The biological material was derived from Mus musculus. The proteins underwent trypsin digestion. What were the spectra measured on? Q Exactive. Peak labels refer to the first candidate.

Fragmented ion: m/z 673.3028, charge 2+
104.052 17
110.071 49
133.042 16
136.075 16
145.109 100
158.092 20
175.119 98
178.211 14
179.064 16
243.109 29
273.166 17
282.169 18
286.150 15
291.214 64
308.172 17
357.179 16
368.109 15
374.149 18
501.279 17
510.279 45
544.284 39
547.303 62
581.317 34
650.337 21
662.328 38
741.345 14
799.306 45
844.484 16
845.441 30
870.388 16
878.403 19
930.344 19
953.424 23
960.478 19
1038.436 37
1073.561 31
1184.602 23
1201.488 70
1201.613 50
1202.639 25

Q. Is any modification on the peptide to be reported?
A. Yes, the peptide bears an iTRAQ 4-plex tag on the N-terminus and carbamidomethylation on C2.

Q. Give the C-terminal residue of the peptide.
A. Arginine [R].

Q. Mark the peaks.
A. 175.119: y(1) | 547.303: y(4) | 662.328: y(5) | 878.403: y(7) | 1038.436: y(8) | 308.172: b(1) | 799.306: b(5) | 930.344: b(6) | 158.092: y(1)-17 | 286.150: y(2)-17 | 104.052: Imm-M | 133.042: Imm-C(cam) | 136.075: Imm-Y | 145.109: whole tag

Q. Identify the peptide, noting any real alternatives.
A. (itraq4)-YC(cam)TDDMLQR
Confidence in the match: 99%
Alternative assignments: none in contention

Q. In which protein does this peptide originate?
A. Putative pre-mRNA-splicing factor ATP-dependent RNA helicase DHX32 (Dhx32, Q8BZS9), residues 160 to 168.

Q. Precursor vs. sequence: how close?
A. Compared with the calculated m/z (673.3035), the error amounts to -1.0 ppm.

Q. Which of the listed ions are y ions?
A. y1, y4, y5, y7 and y8.

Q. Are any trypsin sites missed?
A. No site was missed.